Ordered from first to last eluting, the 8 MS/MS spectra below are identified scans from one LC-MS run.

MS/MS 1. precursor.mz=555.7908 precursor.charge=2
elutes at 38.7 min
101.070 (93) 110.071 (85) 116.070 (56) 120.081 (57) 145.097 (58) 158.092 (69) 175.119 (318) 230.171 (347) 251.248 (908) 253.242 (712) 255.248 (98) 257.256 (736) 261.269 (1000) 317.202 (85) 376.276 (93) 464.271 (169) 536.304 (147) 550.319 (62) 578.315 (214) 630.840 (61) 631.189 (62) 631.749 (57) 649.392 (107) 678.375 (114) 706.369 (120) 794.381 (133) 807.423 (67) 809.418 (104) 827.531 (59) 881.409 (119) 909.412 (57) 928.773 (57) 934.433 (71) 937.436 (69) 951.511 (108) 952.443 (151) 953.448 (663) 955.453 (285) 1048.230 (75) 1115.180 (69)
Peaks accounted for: 175.119 -> y1 +R; 794.381 -> y6; 317.202 -> b1 +(tmt)-S; 464.271 -> b2 +F; 578.315 -> b3 +N; 706.369 -> b4 +Q; 807.423 -> b5 +T; 158.092 -> y1-17; 550.319 -> a3; 678.375 -> a4; 101.070 -> Imm-Q; 120.081 -> Imm-F; 230.171 -> cleaved tag
Ranked matches:
1. (tmt)-SFNQTER, 0.99
Molecular formula: C44[13C]4H76N13[15N]O16; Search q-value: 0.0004; Order taken from the database: none

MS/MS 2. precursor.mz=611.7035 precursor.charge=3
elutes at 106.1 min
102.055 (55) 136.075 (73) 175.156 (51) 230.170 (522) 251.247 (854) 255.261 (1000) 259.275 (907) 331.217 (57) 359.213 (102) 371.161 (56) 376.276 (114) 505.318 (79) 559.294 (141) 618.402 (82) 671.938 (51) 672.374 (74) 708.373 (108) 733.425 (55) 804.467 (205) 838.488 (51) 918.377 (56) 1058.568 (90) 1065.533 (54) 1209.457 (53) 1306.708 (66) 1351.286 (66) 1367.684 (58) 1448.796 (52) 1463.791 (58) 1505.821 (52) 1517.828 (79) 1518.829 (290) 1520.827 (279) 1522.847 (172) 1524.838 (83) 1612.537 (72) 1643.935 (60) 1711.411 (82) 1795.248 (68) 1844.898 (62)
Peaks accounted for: 376.276 -> y1 +K(tmt); 505.318 -> y2 +E; 618.402 -> y3 +I; 733.425 -> y4 +D; 804.467 -> y5 +A; 359.213 -> b1 +(tmt)-E; 559.294 -> b3 +AE; 672.374 -> b4 +L; 331.217 -> a1; 102.055 -> Imm-E; 230.170 -> cleaved tag
Ranked matches:
1. (tmt)-EAELK(tmt)ADIEK(tmt), 0.90
Molecular formula: C73[13C]12H144N15[15N]3O25; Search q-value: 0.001; Order taken from the database: A2-E3

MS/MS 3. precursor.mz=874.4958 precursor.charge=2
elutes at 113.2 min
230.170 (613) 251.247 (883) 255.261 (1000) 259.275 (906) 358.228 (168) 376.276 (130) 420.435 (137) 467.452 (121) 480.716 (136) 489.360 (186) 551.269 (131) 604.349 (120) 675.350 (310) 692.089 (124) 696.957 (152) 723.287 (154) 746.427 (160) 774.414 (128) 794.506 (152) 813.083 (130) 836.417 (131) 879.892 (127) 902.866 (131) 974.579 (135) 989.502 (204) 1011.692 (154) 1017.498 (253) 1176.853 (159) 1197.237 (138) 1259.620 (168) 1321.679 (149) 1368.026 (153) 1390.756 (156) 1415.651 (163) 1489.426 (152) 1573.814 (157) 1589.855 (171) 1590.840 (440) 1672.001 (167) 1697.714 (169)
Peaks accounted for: 376.276 -> y1 +K(tmt); 489.360 -> y2 +L; 974.579 -> y6; 1390.756 -> y10; 358.228 -> b1 +(tmt)-Q; 675.350 -> b4 +SET; 774.414 -> b5 +V; 1017.498 -> b7 +NE; 1259.620 -> b9 +LE; 746.427 -> a5; 989.502 -> a7; 230.170 -> cleaved tag
Ranked matches:
1. (tmt)-QSETVNELELK(tmt), 0.99
Molecular formula: C70[13C]8H132N16[15N]2O26; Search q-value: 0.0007; Order taken from the database: S2-T4, N6-E7, L8-E9

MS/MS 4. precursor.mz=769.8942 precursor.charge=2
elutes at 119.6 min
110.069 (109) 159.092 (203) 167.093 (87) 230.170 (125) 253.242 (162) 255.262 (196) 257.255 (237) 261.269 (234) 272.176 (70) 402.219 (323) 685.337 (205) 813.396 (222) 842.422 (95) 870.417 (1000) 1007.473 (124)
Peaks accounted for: 402.219 -> b2 +(tmt)-GD; 685.337 -> b5 +PGE; 813.396 -> b6 +Q; 870.417 -> b7 +G; 1007.473 -> b8 +H; 842.422 -> a7; 110.069 -> Imm-H; 159.092 -> Imm-W; 230.170 -> cleaved tag
Ranked matches:
1. (tmt)-GDPGEQGHWIIT, 0.90
Molecular formula: C66[13C]4H104N17[15N]O21; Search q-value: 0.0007; Order taken from the database: G1-D2, P3-E5, W9-T12

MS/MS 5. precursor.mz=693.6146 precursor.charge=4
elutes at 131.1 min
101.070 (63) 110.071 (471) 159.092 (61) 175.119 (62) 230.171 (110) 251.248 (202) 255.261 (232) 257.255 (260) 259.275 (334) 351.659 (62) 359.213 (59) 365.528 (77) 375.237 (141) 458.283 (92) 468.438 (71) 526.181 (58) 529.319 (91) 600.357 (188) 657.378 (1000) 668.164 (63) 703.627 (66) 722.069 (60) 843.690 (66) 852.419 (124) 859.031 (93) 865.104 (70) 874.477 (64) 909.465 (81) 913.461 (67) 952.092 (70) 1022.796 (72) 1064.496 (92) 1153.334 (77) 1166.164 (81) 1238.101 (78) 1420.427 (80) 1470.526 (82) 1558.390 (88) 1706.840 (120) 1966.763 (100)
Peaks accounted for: 175.119 -> y1 +R; 375.237 -> y3 +LS; 852.419 -> y8; 359.213 -> b1 +(tmt)-E; 458.283 -> b2 +V; 529.319 -> b3 +A; 600.357 -> b4 +A; 657.378 -> b5 +G; 909.465 -> b7 +HD; 101.070 -> Imm-Q; 110.071 -> Imm-H; 230.171 -> cleaved tag
Ranked matches:
1. (tmt)-EVAAGHDPAQELK(tmt)DSGFADLSR, 0.90
Molecular formula: C114[13C]8H193N31[15N]2O40; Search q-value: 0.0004; Order taken from the database: H6-D7, P8-D14, S15-D19, L20-S21

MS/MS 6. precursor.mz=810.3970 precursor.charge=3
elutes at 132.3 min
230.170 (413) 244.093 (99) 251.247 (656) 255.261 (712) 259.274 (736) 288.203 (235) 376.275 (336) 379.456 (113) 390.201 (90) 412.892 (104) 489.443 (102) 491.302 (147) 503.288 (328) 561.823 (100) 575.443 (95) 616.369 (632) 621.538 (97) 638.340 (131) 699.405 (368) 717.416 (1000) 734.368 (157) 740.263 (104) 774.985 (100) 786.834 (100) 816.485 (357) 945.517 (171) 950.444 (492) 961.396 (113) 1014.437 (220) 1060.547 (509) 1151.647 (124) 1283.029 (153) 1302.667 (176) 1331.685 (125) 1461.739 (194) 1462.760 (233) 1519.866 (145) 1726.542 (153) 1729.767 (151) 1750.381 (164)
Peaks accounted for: 376.275 -> y1 +K(tmt); 491.302 -> y2 +D; 638.340 -> y3 +M(ox); 1014.437 -> y6 +SEC(cam); 390.201 -> b1 +(tmt)-C(cam); 503.288 -> b2 +L; 616.369 -> b3 +L; 717.416 -> b4 +T; 816.485 -> b5 +V; 945.517 -> b6 +E; 1060.547 -> b7 +D; 1302.667 -> b9 +QN; 734.368 -> y4-64; 950.444 -> y6-64; 699.405 -> b4-18; 244.093 -> DQ internal; 230.170 -> cleaved tag
Ranked matches:
1. (tmt)-C(cam)LLTVEDQNISEC(cam)M(ox)DK(tmt), 0.99
Molecular formula: C94[13C]8H171N23[15N]2O36S3; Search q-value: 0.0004; Order taken from the database: Q8-N9, S11-C13

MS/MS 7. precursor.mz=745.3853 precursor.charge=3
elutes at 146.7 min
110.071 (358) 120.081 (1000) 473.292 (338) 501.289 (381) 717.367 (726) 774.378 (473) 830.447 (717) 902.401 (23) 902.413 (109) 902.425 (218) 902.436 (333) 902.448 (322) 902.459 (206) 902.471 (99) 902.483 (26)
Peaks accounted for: 830.447 -> y6; 501.289 -> b3 +(tmt)-DGV; 774.378 -> b6 +SEG; 902.436 -> b7 +Q; 473.292 -> a3; 110.071 -> Imm-H; 120.081 -> Imm-F
Ranked matches:
1. (tmt)-DGVSEGQFQQVLYHELR, 0.90
Molecular formula: C96[13C]4H153N26[15N]O31; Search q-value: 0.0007; Order taken from the database: D1-V3, S4-G6, F8-V11, L12-R17

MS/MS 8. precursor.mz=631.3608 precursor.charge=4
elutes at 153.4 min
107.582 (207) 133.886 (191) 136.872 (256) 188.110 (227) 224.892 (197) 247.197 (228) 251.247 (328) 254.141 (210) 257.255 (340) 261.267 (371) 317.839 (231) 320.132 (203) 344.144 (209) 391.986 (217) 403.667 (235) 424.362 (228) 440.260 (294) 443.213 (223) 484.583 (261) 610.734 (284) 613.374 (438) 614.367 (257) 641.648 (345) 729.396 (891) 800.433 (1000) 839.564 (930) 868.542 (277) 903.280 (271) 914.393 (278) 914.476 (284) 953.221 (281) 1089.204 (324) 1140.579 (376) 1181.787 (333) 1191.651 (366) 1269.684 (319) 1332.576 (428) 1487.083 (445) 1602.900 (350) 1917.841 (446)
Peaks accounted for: 839.564 -> y5; 614.367 -> b4; 729.396 -> b5 +D; 800.433 -> b6 +A; 914.476 -> b7 +N; 344.144 -> VED internal; 443.213 -> VEDV internal
Ranked matches:
1. (tmt)-LAAEDANEVEDVVVPPLK(tmt)R, 0.90
Molecular formula: C106[13C]8H190N26[15N]2O35; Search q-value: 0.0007; Order taken from the database: L1-E4, E8-V14, P15-R19

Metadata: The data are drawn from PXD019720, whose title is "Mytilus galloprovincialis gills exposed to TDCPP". Organism of origin: Mytilus galloprovincialis. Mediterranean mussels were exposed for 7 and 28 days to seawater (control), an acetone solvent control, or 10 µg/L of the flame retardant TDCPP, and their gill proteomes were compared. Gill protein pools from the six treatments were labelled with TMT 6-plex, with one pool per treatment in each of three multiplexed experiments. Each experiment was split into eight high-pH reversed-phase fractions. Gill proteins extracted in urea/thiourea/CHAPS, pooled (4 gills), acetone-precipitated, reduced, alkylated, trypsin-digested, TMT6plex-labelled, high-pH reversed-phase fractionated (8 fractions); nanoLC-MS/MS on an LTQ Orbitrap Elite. Digest: trypsin. The peptides were measured on LTQ Orbitrap Elite.